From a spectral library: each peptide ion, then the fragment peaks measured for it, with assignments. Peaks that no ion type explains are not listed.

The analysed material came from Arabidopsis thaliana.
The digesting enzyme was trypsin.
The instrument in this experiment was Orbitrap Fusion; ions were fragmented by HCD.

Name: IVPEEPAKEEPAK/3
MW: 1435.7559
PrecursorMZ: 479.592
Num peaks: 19
129.102 243 y1-H2O+
130.086 132 y1-NH3+
147.113 145 y1+
185.165 944 a2+
199.108 310 int. PE-CO
213.160 267 b2+
227.103 559 int. PE
315.203 250 y3+
356.145 493 int. PEE
408.877 478 y11+++
426.234 144 y4-H2O+
435.240 240 y8++
490.757 275 y9-H2O++
499.761 75 y9++
555.276 257 y5-H2O+
573.287 101 y5+
612.810 999 y11++
869.474 812 y8+
998.523 218 y9+
How sure: firm